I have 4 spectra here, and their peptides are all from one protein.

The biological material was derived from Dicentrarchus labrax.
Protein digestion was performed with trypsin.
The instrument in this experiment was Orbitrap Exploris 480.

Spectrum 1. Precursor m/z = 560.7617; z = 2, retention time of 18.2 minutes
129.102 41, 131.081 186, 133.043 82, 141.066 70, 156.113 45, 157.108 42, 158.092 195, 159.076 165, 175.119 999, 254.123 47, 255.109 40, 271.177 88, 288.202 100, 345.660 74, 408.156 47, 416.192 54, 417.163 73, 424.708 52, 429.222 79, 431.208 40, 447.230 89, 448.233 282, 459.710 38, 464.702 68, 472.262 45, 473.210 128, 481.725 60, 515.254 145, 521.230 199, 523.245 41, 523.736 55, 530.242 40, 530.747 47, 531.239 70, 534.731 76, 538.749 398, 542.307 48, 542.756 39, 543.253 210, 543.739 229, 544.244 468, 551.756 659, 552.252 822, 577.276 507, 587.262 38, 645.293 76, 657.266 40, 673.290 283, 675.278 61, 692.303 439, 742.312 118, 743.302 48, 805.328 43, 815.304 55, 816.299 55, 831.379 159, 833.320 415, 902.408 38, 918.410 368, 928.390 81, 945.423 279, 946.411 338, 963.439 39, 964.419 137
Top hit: GTNRDEC(+57.02)IR
Match probability: 99%
Labelled peaks: 131.081 a2; 133.043 immonium C(cam); 141.066 b2-H2O; 157.108 y1-H2O; 158.092 y1-NH3; 159.076 b2; 175.119 y1; 255.109 b3-H2O; 271.177 y2-NH3; 288.202 y2; 408.156 b7-H2O^2+; 416.192 y6-NH3^2+; 417.163 b7^2+; 424.708 y6^2+; 429.222 b4; 431.208 y3-NH3; 448.233 y3; 464.702 b8-H2O^2+; 473.210 y7-NH3^2+; 481.725 y7^2+; 523.245 y8-H2O^2+; 523.736 y8-NH3^2+; 544.244 b5; 551.756 precursor-H2O^2+; 552.252 precursor-NH3^2+; 577.276 y4; 645.293 a6; 673.290 b6; 675.278 y5-NH3; 692.303 y5; 805.328 a7; 815.304 b7-H2O; 816.299 b7-NH3; 831.379 y6-NH3; 833.320 b7; 918.410 a8; 928.390 b8-H2O; 945.423 y7-NH3; 946.411 b8

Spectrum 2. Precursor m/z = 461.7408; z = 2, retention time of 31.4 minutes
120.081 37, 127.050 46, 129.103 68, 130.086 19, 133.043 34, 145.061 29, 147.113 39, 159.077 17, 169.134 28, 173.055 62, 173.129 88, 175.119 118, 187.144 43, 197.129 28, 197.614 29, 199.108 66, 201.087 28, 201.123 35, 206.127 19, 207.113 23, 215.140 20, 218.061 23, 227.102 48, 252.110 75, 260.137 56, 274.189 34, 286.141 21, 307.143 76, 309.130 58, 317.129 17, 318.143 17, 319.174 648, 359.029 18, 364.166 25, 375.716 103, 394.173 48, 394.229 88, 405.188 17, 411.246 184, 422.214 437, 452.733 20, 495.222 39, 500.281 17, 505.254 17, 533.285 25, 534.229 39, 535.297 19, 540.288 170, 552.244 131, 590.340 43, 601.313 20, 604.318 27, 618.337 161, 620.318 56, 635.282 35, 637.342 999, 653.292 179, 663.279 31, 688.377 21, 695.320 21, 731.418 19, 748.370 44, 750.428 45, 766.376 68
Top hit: GDLPEHVR
Match probability: 99%
Labelled peaks: 145.061 a2; 173.055 b2; 175.119 y1; 199.108 int. PE-CO; 227.102 int. PE; 274.189 y2; 286.141 b3; 319.174 y5^2+; 375.716 y6^2+; 411.246 y3; 452.733 precursor-H2O^2+; 540.288 y4; 620.318 y5-NH3; 637.342 y5; 750.428 y6

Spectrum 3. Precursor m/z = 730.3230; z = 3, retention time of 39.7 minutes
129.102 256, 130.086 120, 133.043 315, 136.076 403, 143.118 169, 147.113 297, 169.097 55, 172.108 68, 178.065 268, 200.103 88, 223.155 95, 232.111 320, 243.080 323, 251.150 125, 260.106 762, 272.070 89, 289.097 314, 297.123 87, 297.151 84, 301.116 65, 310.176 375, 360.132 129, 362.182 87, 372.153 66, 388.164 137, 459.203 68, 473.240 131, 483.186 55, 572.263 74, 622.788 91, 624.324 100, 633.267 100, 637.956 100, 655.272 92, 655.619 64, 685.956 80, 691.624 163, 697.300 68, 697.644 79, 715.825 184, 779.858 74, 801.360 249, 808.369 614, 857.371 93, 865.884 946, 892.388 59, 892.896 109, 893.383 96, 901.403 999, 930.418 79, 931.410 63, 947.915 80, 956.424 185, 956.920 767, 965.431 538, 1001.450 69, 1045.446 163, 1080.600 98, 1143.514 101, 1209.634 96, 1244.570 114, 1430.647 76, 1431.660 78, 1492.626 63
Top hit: VC(+57.02)QAN(+0.98)GQWTGREPAC(+57.02)YYK
Match probability: 99%
Labelled peaks: 129.102 y1-H2O; 130.086 y1-NH3; 133.043 immonium C(cam); 136.076 immonium Y; 147.113 y1; 169.097 int. PA; 172.108 int. QA-CO; 200.103 int. QA; 232.111 a2; 260.106 b2; 289.097 int. C(+57.02)Q; 301.116 int. N(+0.98)GQ; 310.176 y2; 360.132 int. C(+57.02)QA; 372.153 int. QAN(+0.98)G; 388.164 b3; 459.203 b4; 473.240 y3; 572.263 y9^2+; 622.788 y10^2+; 633.267 y4; 697.300 y17^3+; 715.825 y11^2+; 779.858 y12^2+; 801.360 y6; 808.369 y13^2+; 857.371 y14-NH3^2+; 865.884 y14^2+; 892.388 y15-H2O^2+; 892.896 y15-NH3^2+; 901.403 y15^2+; 956.424 y16-H2O^2+; 956.920 y16-NH3^2+; 965.431 y16^2+; 1045.446 y17^2+; 1143.514 y9; 1244.570 y10; 1430.647 y11; 1431.660 y11 M+1

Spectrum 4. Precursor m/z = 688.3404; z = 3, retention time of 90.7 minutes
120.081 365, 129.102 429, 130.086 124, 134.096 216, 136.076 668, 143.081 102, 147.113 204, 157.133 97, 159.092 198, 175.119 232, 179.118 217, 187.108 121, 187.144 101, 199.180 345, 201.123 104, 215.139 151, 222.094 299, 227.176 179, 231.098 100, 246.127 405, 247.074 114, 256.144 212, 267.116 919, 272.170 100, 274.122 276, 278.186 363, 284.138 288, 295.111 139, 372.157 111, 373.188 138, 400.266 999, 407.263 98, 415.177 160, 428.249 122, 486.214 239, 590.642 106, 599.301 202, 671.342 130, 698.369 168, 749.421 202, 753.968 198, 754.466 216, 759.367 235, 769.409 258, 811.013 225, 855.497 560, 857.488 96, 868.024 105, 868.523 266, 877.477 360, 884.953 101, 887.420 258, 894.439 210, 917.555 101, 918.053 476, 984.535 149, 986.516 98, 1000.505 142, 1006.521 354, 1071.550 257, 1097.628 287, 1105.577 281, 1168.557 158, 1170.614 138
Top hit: MYPWMALVAIQN(+0.98)EDPRK
Match probability: 90%
Labelled peaks: 129.102 y1-H2O; 130.086 y1-NH3; 136.076 immonium Y; 147.113 y1; 159.092 immonium W; 267.116 a2; 295.111 b2; 400.266 y3; 415.177 int. PWM; 486.214 int. PWMA; 599.301 int. PWMAL; 698.369 int. PWMALV; 759.367 y6; 884.953 y15^2+; 887.420 y7; 1000.505 y8; 1071.550 y9; 1170.614 y10

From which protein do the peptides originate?
C3/C5 convertase (LOC127363596, A0A8C4EH92).

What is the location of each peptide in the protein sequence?
VCQANGQWTGREPACYYK (212-229), MYPWMALVAIQNEDPRK (498-514), GDLPEHVR (535-542), GTNRDECIR (655-663).

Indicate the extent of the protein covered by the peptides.
Sequence coverage: 52/775 residues, 7%.